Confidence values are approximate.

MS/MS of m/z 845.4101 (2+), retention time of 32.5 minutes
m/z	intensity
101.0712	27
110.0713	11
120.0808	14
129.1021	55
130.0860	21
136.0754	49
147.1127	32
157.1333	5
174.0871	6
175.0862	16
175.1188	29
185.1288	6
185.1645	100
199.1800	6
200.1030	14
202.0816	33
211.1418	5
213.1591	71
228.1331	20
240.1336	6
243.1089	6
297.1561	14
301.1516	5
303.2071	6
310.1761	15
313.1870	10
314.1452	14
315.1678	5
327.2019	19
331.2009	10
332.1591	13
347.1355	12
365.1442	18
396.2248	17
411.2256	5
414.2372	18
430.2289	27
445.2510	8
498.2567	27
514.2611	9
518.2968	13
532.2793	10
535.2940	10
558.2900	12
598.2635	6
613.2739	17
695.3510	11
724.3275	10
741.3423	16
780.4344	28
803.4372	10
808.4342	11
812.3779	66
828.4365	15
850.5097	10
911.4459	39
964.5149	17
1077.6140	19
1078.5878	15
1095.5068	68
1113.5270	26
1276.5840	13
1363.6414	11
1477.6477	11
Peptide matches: {"VLNSYW(ox)VAQDSTYK": 0.90}
Modified residues: oxidation on W6 | Chemical formula: C77H112N18O25 | Monoisotopic mass: 1688.8046 Da | Precursor mass error: +0.6 ppm | Intensity explained: 67% | Bond coverage: 12 of 13 | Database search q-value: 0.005 | Stretches of unproven order: V1-L2
Assigned peaks:
Imm-Q: 101.07
y1-H2O: 129.10
y1-NH3: 130.09
Imm-Y: 136.08
y1: 147.11
int NS-CO: 174.09
a2: 185.16
int AQ: 200.10
int NS: 202.08
b2: 213.16
int LN: 228.13
int LNS-H2O: 297.16
y2: 310.18
int LNS: 315.17
b3: 327.20
int NSY-H2O: 347.14
int NSY: 365.14
b4-H2O: 396.22
y3: 411.23
b4: 414.24
y4: 498.26
y5: 613.27
y6: 741.34
y7: 812.38
y8: 911.45
y9-H2O: 1095.51
y9: 1113.53
y10: 1276.58
y12: 1477.65

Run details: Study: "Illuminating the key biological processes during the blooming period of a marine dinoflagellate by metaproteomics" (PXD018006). Organism of origin: Prorocentrum donghaiense. Sample details: material: cells (field phytoplankton); setting: coastal sea, dinoflagellate bloom area; extract: tryptic peptides, high-pH reversed-phase fraction. Peptides were generated by digestion with trypsin. Recorded with HCD fragmentation (instrument: Q Exactive HF).